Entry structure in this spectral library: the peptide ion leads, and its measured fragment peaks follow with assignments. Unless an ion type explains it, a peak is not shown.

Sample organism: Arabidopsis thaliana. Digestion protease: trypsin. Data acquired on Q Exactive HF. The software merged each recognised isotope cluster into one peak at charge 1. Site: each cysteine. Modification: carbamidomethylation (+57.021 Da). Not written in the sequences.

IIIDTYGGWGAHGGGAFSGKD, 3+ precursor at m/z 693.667
199.181, 999 a2
227.175, 607 b2
262.139, 76 y2
319.162, 113 y3
330.166, 131 internal IDT
406.193, 129 y4
652.288, 78 y14²⁺
762.333, 184 y16²⁺
795.362, 228 y9
917.911, 105 y19-H2O²⁺
932.423, 171 y10
1060.479, 205 y12
1246.565, 93 y13
1360.601, 600 y15
1624.711, 415 y17
1721.723, 115 y18-H2O
1739.738, 588 y18
1852.822, 897 y19
Conf.: near certain, 99%